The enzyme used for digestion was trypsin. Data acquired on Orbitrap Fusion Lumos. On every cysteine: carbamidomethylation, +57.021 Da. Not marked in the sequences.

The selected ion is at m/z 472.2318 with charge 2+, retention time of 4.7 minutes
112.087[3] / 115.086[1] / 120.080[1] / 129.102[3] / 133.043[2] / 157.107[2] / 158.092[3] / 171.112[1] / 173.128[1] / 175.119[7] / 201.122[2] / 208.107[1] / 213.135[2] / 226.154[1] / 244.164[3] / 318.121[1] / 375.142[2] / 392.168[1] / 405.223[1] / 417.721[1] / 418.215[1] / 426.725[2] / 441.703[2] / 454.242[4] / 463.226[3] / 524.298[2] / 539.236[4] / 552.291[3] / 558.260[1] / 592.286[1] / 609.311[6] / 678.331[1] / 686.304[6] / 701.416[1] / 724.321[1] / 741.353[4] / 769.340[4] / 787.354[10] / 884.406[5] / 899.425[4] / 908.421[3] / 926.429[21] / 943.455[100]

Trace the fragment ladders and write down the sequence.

Charge 2+ and m/z 472.2318 put the neutral mass of the precursor at 942.449 Da.

y ions read from the C-terminal end; the starting point is water plus a proton (19.018):
y1 175.119: +156.101 = R
y3 392.168: +217.049 = perhaps C(+57.02) + G (order unknown)
y4 539.236: +147.068 = F
y5 686.304: +147.068 = F
y6 787.354: +101.050 = T
From: last y ion; to: whole peptide (MH+); difference: 156.10 = R

b series | from N-terminus | start H+ (1.007):
b 405.223: +404.216 = a gap that this step does not resolve
b 552.291: +147.068 = F
b 609.311: +57.020 = G
b 769.340: +160.029 = C(+57.02)
From the final b ion to the whole peptide (MH+ minus water): 156.11 = R

The matched sequence, RTFFGCR, has a theoretical mass of 942.449 Da.

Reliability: confident, 99%
Peaks accounted for:
112.087,imm. R-NH3
120.080,imm. F
133.043,imm. C(cam)
157.107,y(1)-H2O
158.092,y(1)-NH3
175.119,y(1)
318.121,y(2)-NH3
375.142,y(3)-NH3
392.168,y(3)
405.223,b(3)
463.226,prec-H2O 2+
524.298,a(4)
539.236,y(4)
552.291,b(4)
592.286,b(5)-NH3
609.311,b(5)
686.304,y(5)
769.340,b(6)
787.354,y(6)
943.455,prec